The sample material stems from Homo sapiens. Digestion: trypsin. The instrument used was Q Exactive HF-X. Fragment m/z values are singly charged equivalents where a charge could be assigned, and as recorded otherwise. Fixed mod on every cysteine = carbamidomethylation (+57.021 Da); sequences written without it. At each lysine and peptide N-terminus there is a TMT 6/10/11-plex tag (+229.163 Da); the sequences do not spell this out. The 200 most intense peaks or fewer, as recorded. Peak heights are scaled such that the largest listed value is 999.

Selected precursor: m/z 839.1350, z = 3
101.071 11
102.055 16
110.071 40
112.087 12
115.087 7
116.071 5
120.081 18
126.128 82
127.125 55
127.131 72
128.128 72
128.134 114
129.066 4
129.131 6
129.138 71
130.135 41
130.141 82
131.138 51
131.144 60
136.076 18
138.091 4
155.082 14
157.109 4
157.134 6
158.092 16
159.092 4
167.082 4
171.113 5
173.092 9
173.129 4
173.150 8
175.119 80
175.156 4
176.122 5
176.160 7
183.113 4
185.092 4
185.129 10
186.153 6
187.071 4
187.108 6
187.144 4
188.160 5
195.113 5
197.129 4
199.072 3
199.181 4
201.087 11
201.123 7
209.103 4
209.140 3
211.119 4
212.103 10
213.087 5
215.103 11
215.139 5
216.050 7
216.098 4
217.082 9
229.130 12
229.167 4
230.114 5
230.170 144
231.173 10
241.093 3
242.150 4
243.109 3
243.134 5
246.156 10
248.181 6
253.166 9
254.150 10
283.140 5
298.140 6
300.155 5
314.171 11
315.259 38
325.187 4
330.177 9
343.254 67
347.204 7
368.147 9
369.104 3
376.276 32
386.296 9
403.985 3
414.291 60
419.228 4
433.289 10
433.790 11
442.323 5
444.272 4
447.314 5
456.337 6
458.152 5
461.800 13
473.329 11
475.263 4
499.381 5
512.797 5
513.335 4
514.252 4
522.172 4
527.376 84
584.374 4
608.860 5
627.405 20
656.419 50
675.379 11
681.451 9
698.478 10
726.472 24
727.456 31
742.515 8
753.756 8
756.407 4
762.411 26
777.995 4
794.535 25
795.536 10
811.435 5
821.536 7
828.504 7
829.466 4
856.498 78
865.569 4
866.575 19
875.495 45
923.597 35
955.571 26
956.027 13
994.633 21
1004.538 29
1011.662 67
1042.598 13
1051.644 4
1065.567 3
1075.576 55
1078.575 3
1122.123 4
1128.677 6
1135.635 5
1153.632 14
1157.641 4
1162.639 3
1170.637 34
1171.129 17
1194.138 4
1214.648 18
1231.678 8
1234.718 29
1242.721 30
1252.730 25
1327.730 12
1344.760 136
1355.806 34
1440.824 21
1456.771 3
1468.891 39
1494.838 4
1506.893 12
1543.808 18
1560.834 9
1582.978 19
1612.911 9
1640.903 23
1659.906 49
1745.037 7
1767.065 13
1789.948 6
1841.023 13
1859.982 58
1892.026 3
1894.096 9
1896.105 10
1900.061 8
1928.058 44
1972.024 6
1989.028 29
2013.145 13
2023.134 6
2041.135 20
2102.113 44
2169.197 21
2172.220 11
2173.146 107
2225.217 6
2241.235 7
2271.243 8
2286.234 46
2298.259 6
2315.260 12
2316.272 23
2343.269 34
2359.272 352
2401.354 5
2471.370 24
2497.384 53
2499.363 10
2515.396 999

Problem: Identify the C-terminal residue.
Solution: Arginine (R).

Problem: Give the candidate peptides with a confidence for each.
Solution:
- LALEAEVSELRAELSSLQTAR	confident

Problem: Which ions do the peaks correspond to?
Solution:
101.071	imm(Q)
102.055	imm(E)
112.087	imm(R-NH3)
126.128	reporter ion
127.125	reporter ion
127.131	reporter ion
128.128	reporter ion
128.134	reporter ion
129.131	reporter ion
129.138	reporter ion
130.135	reporter ion
130.141	reporter ion
131.138	reporter ion
131.144	reporter ion
157.109	y1-H2O
158.092	y1-NH3
175.119	y1
176.122	y1 13C
229.130	y2-NH3
230.170	tag ion
231.173	tag ion 13C
246.156	y2
300.155	int(AEV)
314.171	int(ALE)
315.259	a1
330.177	y3-NH3
343.254	b1
347.204	y3
386.296	a2
414.291	b2
475.263	y4
499.381	a3
527.376	b3
656.419	b4
675.379	y6
727.456	b5
762.411	y7
828.504	a6
856.498	b6
875.495	y8
955.571	b7
956.027	b16-NH3++
1004.538	y9
1042.598	b8
1075.576	y10
1135.635	b19++
1153.632	b9-H2O
1162.639	b20-NH3++
1214.648	y11-NH3
1231.678	y11
1327.730	y12-NH3
1344.760	y12
1440.824	b11
1456.771	y13-NH3
1494.838	b12-NH3
1543.808	y14-NH3
1560.834	y14
1612.911	a13
1640.903	b13
1659.906	y15
1841.023	b15
1859.982	y17
1900.061	a16
1928.058	b16
1989.028	y18
2013.145	a17
2023.134	b17-H2O
2041.135	b17
2102.113	y19
2169.197	b18
2173.146	y20
2515.396	p

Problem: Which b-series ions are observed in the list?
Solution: b1, b2, b3, b4, b5, b6, b7, b8, b11, b13, b15, b16, b17, b18 and b19.

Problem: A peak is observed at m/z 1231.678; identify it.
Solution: Peak at m/z 1231.678, assigned y11: the last 11 residues (RAELSSLQTAR), charge 1+.

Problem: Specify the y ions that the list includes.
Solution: y1, y2, y3, y4, y6, y7, y8, y9, y10, y11, y12, y14, y15, y17, y18, y19 and y20.

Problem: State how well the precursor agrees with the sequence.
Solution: The computed m/z is 839.1358; the error is therefore -1.0 ppm.